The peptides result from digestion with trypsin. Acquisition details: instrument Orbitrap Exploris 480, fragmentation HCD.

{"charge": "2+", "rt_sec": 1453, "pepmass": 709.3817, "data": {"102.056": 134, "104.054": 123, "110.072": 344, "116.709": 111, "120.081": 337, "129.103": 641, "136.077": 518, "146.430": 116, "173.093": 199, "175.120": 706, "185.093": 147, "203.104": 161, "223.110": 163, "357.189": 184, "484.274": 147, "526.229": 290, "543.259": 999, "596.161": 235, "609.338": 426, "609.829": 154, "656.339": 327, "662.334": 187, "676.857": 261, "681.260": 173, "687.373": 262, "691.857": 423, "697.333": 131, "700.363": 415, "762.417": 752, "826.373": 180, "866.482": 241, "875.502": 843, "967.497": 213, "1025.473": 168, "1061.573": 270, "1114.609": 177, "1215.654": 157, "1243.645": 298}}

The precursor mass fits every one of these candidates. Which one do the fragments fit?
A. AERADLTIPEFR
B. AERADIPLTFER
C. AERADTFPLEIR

Best fit: B
Matched b and y ion counts: 9 for A, 11 for B and 7 for C.

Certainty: 0.99
Ions assigned:
102.06 E immonium
120.08 F immonium
173.09 a(2)
175.12 y(1)
357.19 b(3)
484.27 b(9)(2+)
526.23 b(5)-NH3
543.26 b(5)
609.34 y(10)(2+)
656.34 b(6)
700.36 prec-H2O(2+)
762.42 y(6)
866.48 b(8)
875.50 y(7)
1061.57 y(9)
1114.61 b(10)
1243.65 b(11)